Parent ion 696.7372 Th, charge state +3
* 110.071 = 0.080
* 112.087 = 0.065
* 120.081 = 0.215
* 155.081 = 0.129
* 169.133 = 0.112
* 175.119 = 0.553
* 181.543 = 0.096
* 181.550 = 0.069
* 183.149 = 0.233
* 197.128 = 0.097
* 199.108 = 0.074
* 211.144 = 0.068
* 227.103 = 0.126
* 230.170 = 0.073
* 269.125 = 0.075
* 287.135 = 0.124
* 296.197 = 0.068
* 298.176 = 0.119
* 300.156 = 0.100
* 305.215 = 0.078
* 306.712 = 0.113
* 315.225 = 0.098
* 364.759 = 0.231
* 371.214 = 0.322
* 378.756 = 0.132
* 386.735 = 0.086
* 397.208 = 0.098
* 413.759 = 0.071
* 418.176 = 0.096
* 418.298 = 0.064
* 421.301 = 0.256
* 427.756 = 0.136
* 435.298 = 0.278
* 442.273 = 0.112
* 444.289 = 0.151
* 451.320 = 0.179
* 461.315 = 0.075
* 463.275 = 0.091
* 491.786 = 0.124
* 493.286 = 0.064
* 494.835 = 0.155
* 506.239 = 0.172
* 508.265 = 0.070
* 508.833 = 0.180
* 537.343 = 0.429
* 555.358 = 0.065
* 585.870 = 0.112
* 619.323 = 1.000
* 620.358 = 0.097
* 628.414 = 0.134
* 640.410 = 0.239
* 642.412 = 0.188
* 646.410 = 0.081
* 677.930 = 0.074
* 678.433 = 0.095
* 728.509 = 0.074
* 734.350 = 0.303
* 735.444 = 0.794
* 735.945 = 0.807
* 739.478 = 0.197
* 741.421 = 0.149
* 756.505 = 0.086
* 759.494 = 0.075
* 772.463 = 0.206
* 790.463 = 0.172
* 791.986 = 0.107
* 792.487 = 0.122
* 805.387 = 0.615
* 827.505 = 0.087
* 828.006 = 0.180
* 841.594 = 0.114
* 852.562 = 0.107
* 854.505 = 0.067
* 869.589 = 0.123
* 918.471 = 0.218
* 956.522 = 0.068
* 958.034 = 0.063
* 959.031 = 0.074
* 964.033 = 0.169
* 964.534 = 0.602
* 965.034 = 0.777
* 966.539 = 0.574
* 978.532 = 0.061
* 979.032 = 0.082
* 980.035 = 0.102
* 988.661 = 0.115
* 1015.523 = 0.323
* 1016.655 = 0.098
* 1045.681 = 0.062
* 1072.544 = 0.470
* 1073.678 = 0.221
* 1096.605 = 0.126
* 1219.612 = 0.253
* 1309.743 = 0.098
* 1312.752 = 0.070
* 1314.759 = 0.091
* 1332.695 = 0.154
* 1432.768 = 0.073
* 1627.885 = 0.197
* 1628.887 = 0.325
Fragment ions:
175.12  y1 +R
506.24  y4 +AME
619.32  y5 +I
734.35  y6 +D
805.39  y7 +A
918.47  y8 +I
1015.52  y9 +P
508.27  y9^2+
1072.54  y10 +G
1219.61  y11 +F
1332.70  y12 +L
1627.89  y15 +PVV
461.32  b1 +[+304.2071]-R
756.51  b4 +PVV
378.76  b4^2+
869.59  b5 +L
435.30  b5^2+
1016.66  b6 +F
508.83  b6^2+
1073.68  b7 +G
537.34  b7^2+
585.87  b8^2+ +P
642.41  b9^2+ +I
677.93  b10^2+ +A
735.44  b11^2+ +D
791.99  b12^2+ +I
827.51  b13^2+ +A
287.14  y2-NH3
418.18  y3-NH3
640.41  b3-NH3
739.48  b4-NH3
852.56  b5-NH3
728.51  a4
841.59  a5
988.66  a6
1045.68  a7
155.08  int(GP)
169.13  int(PV-CO)
183.15  int(PI-CO)
197.13  int(PV)
211.14  int(PI)
296.20  int(PVV)
300.16  int(IAD)
397.21  int(PIAD)
112.09  imm. R-NH3
120.08  imm. F
305.22  intact tag
678.43  b10^2+ M+1
735.95  b11^2+ M+1
792.49  b12^2+ M+1
1628.89  y15 M+1
Potential peptides:
1) [+304.2071]-RPVVLFGPIADIAMER | 0.99
PTMs: a TMTpro tag on the N-terminus
Monoisotopic mass: 2087.1886 Da
Mass error: +0.6 ppm
Matched intensity: 60%
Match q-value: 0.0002
Source protein: Tight junction protein 2 (Tjp2, Q9Z0U1)
Organism: Mus musculus
Measured neutral mass: 2087.190 Da
Order taken from the database: P2-V4, M14-E15

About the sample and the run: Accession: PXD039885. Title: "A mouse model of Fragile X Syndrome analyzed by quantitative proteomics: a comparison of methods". Sample: Mus musculus. Cryopulverized cerebellum lysed by sonication, DTT/CAA, SP3 cleanup and on-bead Trypsin/LysC digestion; TMTpro labeling and high pH reverse phase fractionation; EASY-nLC 1200, 50 cm EASY-Spray column, Orbitrap Eclipse with MS2, SPS-MS3 or RTS-MS3 acquisition. Sample details: material: cerebellum; tmt mix: wild type and Fmr1 knockout. Protease used: trypsin. Fragmentation: HCD; instrument: Orbitrap Eclipse.